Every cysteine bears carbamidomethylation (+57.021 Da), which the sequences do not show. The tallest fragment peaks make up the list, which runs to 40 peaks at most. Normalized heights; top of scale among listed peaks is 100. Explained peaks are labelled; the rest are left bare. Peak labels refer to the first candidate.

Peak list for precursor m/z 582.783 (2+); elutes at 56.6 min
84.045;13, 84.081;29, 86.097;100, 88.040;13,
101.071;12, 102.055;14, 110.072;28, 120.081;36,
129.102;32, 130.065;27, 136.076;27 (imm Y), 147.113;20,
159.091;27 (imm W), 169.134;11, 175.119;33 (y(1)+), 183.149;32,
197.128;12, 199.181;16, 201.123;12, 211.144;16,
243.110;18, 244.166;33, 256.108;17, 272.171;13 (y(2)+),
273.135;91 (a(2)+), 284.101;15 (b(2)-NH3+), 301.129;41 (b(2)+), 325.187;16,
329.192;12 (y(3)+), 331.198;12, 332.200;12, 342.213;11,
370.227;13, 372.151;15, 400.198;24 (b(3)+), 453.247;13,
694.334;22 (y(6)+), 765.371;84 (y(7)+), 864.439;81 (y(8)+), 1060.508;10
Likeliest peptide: NWVAAMYGPR - high
PTMs: none
Chemical formula: C53H77N15O13S
Matched intensity: 44%
Bonds covered: 6 of 9
Protein match: Aminopeptidase (MXAN_1197, Q1DD17)
Location: 659-668
Organism: Myxococcus xanthus
Observed mass: 1163.551 Da

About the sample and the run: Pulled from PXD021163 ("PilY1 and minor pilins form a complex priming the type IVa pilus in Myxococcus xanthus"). Derived from Myxococcus xanthus DK 1622. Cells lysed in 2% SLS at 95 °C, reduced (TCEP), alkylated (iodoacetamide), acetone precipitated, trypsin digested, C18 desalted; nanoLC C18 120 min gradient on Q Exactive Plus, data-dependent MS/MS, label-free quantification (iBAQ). Sample details: strain: DK1622 derivative. The digesting enzyme was trypsin.